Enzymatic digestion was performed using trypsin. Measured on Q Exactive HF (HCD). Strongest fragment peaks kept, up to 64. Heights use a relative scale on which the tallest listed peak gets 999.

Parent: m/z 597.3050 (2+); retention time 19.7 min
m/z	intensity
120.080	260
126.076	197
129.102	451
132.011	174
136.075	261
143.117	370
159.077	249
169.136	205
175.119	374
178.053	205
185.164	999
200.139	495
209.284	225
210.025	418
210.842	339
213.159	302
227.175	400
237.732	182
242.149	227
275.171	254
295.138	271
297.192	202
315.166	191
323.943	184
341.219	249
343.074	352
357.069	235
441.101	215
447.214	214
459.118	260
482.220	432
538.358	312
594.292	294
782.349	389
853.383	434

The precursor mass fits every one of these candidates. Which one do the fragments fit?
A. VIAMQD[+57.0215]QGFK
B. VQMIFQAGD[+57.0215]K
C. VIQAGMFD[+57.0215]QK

Option C, VIQAGMFD[+57.0215]QK.

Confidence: 0.85
Identified fragments:
a2	185.164
y1-H2O	129.102
y7	853.383
y8-H2O 2+	482.220
y6	782.349
b2	213.159
y4	594.292
imm. F	120.080
y2	275.171
b3	341.219
y3	447.214